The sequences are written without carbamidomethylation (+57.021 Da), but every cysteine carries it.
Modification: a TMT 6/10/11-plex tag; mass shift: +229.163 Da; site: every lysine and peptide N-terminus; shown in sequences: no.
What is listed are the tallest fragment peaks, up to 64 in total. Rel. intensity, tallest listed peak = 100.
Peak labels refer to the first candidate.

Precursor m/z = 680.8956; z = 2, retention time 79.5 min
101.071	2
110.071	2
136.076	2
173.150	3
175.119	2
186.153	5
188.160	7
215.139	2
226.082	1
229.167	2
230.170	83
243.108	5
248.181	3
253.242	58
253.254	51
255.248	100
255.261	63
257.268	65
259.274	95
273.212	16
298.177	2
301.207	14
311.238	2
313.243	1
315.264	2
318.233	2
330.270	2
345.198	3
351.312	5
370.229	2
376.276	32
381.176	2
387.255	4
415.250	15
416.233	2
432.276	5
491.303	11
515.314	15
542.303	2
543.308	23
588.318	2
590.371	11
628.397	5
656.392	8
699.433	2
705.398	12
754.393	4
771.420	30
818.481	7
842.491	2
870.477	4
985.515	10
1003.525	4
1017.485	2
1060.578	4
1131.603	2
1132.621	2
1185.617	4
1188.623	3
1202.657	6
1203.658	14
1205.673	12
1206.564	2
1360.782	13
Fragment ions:
ion	m/z
y1	376.276
y2	491.303
y3	590.371
y4	705.398
y5	818.481
y7	1060.578
b1	301.207
b2	415.250
b3	543.308
b4	656.392
b5	771.420
b7	985.515
b5-NH3	754.393
a1	273.212
a2	387.255
a3	515.314
a4	628.397
precursor	1360.782
imm(Q)	101.071
whole tag	230.170
ID: ANQIDVDK [0.99]
Calculated mass: 1359.7764 Da; Precursor mass error: +0.2 ppm; Share of listed intensity explained: 37%; Backbone bonds with an ion: 7 of 7; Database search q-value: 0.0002; Precursor neutral mass: 1359.777 Da

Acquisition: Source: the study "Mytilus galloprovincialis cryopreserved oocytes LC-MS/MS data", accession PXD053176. Species of origin: Mytilus galloprovincialis. Sample conditions: material: oocytes; multiplexed conditions: seawater control, DMSO 1.5 M, ethylene glycol 1.5 M, each cryoprotectant with flash freezing or monitored slow freezing; fraction: 3. Protein digestion was performed with trypsin. The instrument used was LTQ Orbitrap Elite.